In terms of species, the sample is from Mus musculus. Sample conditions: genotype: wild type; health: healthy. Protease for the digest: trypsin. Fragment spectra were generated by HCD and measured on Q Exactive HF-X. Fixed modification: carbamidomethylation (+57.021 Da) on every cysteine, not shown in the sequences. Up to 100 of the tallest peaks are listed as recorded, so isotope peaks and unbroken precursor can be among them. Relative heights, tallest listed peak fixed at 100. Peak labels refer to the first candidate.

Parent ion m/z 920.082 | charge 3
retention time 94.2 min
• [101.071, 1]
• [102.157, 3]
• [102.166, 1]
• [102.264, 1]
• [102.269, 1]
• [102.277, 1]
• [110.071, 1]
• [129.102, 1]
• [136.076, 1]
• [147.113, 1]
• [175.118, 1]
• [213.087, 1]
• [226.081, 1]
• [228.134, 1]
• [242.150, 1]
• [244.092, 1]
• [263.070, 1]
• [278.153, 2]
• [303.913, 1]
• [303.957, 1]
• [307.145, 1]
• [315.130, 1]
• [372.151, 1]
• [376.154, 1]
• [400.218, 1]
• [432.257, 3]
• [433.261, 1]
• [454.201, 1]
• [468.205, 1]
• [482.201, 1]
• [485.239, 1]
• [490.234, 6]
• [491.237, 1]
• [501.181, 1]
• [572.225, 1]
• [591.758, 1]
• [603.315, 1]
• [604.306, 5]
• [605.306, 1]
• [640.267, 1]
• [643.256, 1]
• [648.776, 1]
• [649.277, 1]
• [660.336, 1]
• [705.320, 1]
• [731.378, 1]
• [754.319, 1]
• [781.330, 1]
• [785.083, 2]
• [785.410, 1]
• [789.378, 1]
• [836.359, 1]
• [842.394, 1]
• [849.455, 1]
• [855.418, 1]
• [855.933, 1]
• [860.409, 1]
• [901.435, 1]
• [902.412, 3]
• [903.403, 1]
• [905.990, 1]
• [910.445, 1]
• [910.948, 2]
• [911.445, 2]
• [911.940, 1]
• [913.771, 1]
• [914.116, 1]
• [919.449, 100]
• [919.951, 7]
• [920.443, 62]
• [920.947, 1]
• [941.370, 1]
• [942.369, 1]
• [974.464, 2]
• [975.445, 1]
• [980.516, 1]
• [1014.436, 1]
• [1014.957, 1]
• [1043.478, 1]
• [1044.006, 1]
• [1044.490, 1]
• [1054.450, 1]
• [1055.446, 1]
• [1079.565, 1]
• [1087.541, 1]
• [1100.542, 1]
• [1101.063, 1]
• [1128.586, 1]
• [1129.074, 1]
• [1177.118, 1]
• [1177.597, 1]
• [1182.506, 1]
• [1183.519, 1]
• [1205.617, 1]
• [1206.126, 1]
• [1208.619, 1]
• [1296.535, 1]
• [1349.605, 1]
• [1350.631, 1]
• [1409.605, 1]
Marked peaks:
147.113	y1
278.153	y2
490.234	y4
603.315	y5
660.336	y6
731.378	y7
860.409	y8
974.464	y9
1087.541	y10
1349.605	y12
482.201	b5
781.330	b8
941.370	b9
1054.450	b10
1182.506	b11
591.758	b11^2+
1296.535	b12
648.776	b12^2+
705.320	b13^2+
836.359	b15^2+
1014.436	b18^2+
129.102	y1-H2O
376.154	y3-NH3
640.267	b12-NH3^2+
754.319	b14-NH3^2+
242.150	int AGL
315.130	int NEA
372.151	int NEAG
101.071	imm(Q)
110.071	imm(H)
491.237	y4 isotope
649.277	b12^2+ isotope
942.369	b9 isotope
1055.446	b10 isotope
1183.519	b11 isotope
Best match: DGTAHPAMCLQNLDM[Oxidation]LNEAGLPDMK, 0.99
Chemical formula: C113H184N32O40S4 | Matched intensity: 12% | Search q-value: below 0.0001 | From protein: Acylcarnitine hydrolase (Ces2c, Q91WG0) | Position in protein: 89-113 | Stretches of unproven order: D1-H5, P6-M8, D14-M15, P22-D23